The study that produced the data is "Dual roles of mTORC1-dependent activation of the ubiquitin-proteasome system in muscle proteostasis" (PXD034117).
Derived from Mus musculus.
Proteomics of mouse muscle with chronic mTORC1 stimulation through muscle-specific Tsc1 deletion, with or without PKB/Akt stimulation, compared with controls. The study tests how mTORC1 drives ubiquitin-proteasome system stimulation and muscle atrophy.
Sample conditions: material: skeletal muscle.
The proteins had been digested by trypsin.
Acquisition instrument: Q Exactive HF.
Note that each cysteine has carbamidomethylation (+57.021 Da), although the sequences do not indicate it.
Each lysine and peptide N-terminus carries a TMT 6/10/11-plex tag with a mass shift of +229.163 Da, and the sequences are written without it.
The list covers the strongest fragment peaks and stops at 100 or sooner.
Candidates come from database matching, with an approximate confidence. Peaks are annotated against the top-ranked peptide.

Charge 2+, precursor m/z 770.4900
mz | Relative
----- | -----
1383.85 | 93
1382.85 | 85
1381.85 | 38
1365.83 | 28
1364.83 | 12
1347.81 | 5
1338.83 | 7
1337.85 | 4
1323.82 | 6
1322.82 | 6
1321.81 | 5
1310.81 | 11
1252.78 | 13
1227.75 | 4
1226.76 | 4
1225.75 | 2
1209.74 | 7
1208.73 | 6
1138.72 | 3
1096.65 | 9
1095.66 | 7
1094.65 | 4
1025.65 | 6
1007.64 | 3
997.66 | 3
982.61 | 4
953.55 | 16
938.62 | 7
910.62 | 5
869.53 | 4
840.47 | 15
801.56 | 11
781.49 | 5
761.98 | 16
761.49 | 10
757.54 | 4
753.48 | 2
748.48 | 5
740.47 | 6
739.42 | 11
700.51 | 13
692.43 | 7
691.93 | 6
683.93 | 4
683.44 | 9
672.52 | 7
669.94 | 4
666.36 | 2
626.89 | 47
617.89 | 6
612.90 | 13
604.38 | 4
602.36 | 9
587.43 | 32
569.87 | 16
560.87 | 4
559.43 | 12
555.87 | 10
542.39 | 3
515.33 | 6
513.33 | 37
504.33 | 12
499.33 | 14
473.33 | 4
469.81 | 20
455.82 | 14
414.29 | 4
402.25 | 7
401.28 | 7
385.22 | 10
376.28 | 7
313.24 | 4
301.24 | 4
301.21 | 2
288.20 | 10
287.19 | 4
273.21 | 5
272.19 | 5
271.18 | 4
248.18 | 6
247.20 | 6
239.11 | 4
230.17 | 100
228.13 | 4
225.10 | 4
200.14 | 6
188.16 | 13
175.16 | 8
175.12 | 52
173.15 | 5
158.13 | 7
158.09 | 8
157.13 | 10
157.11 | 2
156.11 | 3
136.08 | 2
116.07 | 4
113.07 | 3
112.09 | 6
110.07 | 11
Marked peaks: y1 +R = 175.12, y2 +I = 288.20, y3 +N = 402.25, y4 +L = 515.33, y5 +S = 602.36, y6 +H = 739.42, y7 +T = 840.47, y8 +L = 953.55, b1 +K = 587.43, b2 +L = 700.51, b3 +T = 801.56, b4 +H = 938.62, b4^2 = 469.81, b5 +S = 1025.65, b5^2 = 513.33, b6^2 +L = 569.87, b7 +N = 1252.78, b7^2 = 626.89, b8^2 +I = 683.44, y1-H2O = 157.11, y1-NH3 = 158.09, y2-NH3 = 271.18, y3-NH3 = 385.22, b5-H2O = 1007.64, b5-H2O^2 = 504.33, b6-H2O^2 = 560.87, b7-H2O^2 = 617.89, a1 = 559.43, a2 = 672.52, a4 = 910.62, a5 = 997.66, parent-H2O^2 = 761.49, parent-NH3^2 = 761.98, imm H = 110.07, imm R-NH3 = 112.09, tag ion = 230.17
Peptide: KLTHSLNIR
ID confidence: very strong, 99%
Chemical formula: C63[13C]8H124N18[15N]2O17 | Mass error: -0.5 ppm | Protein's organism: Mus musculus